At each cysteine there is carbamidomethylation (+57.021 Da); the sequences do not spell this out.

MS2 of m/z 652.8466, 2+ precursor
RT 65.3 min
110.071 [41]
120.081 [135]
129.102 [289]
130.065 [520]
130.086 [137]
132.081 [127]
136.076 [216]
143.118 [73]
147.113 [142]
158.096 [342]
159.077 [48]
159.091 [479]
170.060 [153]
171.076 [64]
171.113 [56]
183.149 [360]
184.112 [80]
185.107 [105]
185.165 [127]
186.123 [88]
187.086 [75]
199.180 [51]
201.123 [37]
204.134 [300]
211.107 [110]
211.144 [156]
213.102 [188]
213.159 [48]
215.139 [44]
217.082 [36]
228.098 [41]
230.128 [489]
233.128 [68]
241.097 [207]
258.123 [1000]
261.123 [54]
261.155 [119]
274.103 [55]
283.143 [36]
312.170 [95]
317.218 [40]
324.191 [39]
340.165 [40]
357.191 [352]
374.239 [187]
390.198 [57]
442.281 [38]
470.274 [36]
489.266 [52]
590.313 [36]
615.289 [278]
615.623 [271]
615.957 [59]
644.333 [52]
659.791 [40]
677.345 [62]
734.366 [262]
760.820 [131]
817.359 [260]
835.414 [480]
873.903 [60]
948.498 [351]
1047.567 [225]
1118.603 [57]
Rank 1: WAVITGSTDGIGK
Certainty: 99%
PTMs: none
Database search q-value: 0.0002
Protein: Bm2004 (Bm2004, A0A0H5SPE4)
Order taken from the database: none
Identified fragments:
y1-H2O 129.102
y1-NH3 130.086
int(AV-CO) 143.118
y1 147.113
int(TG) 159.077
imm(W) 159.091
int(AV) 171.113
int(VI-CO) 185.165
y2-H2O 186.123
y2 204.134
int(VI) 213.159
int(IT) 215.139
int(TD) 217.082
a2 230.128
b2 258.123
int(TDG) 274.103
y3 317.218
b3 357.191
y4 374.239
a4 442.281
b4 470.274
y5 489.266
y6 590.313
prec-NH3++ 644.333
y7 677.345
y8 734.366
y9 835.414
y10 948.498
y11 1047.567
y12 1118.603

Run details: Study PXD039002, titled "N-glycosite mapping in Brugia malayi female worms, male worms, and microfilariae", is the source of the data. Sample organism: Brugia malayi. Digestion: trypsin. Acquisition details: instrument Q Exactive, fragmentation HCD.